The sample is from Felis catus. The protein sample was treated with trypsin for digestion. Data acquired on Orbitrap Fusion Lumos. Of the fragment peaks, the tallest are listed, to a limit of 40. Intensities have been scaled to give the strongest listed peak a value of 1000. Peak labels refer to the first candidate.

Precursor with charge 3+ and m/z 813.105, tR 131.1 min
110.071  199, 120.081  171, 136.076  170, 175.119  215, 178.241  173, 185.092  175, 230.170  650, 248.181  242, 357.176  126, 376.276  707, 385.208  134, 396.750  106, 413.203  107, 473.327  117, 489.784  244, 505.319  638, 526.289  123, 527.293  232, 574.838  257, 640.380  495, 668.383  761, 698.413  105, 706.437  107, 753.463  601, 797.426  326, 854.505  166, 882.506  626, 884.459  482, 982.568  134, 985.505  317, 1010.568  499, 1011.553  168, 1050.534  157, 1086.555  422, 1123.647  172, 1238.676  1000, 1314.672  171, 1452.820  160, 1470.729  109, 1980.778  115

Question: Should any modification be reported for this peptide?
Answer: Yes, it carries a TMT 6/10/11-plex tag on K18.

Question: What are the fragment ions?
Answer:
  376.276 y1
  505.319 y2
  668.383 y3
  797.426 y4
  884.459 y5
  985.505 y6
  1086.555 y7
  1314.672 y9
  527.293 b4
  640.380 b5
  753.463 b6
  882.506 b7
  1010.568 b8
  1123.647 b9
  1238.676 b10
  1452.820 b12
  982.568 a8
  357.176 int. QLD
  136.076 Imm-Y
  230.170 cleaved tag

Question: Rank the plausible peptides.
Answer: RIQEIIEQLDITTSEYEK[TMT6plex]
Probability: 99%

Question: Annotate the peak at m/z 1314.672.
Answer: The ion y9 accounts for m/z 1314.672: the last 9 residues (DITTSEYEK), charge 1+.

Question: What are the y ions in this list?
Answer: y1, y2, y3, y4, y5, y6, y7 and y9.

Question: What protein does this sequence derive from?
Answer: 60 kDa heat shock protein, mitochondrial (A0ABI7YC12), residues 360 to 377.

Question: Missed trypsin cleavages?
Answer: n = 1; after R1.